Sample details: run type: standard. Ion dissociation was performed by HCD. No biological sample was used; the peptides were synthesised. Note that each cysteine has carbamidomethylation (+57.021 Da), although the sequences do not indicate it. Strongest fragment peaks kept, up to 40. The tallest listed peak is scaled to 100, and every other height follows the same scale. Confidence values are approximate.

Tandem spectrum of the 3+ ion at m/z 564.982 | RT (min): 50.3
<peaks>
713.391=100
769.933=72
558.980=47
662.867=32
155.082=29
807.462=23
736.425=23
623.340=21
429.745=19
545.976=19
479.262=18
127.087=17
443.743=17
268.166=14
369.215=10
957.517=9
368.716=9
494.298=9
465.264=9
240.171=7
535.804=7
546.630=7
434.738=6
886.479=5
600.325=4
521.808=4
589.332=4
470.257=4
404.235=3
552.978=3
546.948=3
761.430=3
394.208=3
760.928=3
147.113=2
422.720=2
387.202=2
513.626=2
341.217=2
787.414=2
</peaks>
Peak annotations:
ion	m/z
y1 +K	147.11
y4 +FSL	494.30
y5 +E	623.34
y6 +I	736.43
y6^2	368.72
y7 +A	807.46
y7^2	404.24
y10^2 +RDV	589.33
y11^2 +F	662.87
y12^2 +T	713.39
y13^2 +L	769.93
y13^3	513.63
y14^3 +P	545.98
b2 +GP	155.08
b3 +L	268.17
b4 +T	369.22
b7 +FRD	787.41
b7^2	394.21
b8 +V	886.48
b8^2	443.74
b9 +A	957.52
b9^2	479.26
b10^2 +I	535.80
b11^2 +E	600.33
y13-H2O^2	760.93
b8-H2O^2	434.74
b9-H2O^2	470.26
a2	127.09
a3	240.17
a4	341.22
p-H2O^3	558.98
y13-H2O^2+i	761.43
Match: GPLTFRDVAIEFSLK, 0.99
Modified residues: none
Chemical formula: C79H125N19O22
Theoretical neutral mass: 1691.9247 Da
Share of listed intensity explained: 91%
Bond coverage: 11 of 14
Order not fixed by the main ion series: R6-D7, F12-L14